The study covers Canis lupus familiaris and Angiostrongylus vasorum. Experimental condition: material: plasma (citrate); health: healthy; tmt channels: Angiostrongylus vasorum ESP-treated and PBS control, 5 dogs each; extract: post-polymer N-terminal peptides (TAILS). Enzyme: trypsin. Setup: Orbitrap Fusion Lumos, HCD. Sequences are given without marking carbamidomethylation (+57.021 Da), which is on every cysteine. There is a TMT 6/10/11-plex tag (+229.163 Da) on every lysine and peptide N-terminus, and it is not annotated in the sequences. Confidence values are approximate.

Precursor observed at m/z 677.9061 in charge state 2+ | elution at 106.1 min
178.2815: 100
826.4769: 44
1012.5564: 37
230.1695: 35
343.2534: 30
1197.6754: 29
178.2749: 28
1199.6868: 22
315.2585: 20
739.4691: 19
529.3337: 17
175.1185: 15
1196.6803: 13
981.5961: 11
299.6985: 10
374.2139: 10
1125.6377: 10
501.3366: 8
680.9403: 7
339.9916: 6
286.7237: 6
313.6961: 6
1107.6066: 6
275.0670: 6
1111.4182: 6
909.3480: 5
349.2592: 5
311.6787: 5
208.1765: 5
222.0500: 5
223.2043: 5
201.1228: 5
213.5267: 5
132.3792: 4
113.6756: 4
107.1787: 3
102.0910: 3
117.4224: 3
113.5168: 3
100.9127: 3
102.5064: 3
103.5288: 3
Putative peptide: LWPLLEQAR
Confidence in the match: firm
Mods: only the fixed ones
Chemical formula: C61[13C]4H104N15[15N]O15
Calculated mass: 1353.7972 Da
Error: +0.4 ppm
Explained intensity: 43%
Bonds covered: 5 of 8
Observed mass: 1353.798 Da
Stretches of unproven order: P3-L4, L5-E6, Q7-A8
Marked peaks: 175.1185 y1+, 230.1695 whole tag, 315.2585 a1+, 343.2534 b1+, 374.2139 y3+, 501.3366 a2+, 529.3337 b2+, 739.4691 b4+, 826.4769 y7+, 981.5961 b6+, 1012.5564 y8+